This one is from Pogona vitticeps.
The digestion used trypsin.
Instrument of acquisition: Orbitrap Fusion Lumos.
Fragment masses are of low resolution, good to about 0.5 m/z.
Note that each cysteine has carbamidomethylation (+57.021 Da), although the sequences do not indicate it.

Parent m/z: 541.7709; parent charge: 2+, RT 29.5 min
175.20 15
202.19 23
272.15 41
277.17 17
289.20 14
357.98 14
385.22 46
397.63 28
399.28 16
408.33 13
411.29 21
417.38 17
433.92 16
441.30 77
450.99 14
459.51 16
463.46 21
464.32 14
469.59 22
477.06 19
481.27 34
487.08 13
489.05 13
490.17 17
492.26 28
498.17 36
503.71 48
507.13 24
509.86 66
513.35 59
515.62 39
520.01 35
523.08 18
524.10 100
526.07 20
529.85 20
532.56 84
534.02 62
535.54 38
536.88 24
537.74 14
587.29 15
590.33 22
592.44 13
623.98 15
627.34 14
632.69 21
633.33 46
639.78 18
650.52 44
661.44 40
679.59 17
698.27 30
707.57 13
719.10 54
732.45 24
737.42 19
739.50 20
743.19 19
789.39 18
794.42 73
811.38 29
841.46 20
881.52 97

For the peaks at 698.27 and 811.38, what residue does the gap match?
A difference of 113.11 is observed; it matches leucine or isoleucine (L/I), residue mass 113.08.

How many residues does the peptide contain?
Peptide length = 10 residues.

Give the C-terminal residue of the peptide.
Arginine, R.

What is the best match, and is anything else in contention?
1) SNSGSHQLPR | 99%

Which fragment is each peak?
175.20: y1
202.19: b2
272.15: y2
289.20: b3
385.22: y3
441.30: y8 2+
498.17: y9 2+
513.35: y4
532.56: parent-H2O 2+
650.52: y5
698.27: b7
737.42: y6
794.42: y7
811.38: b8
881.52: y8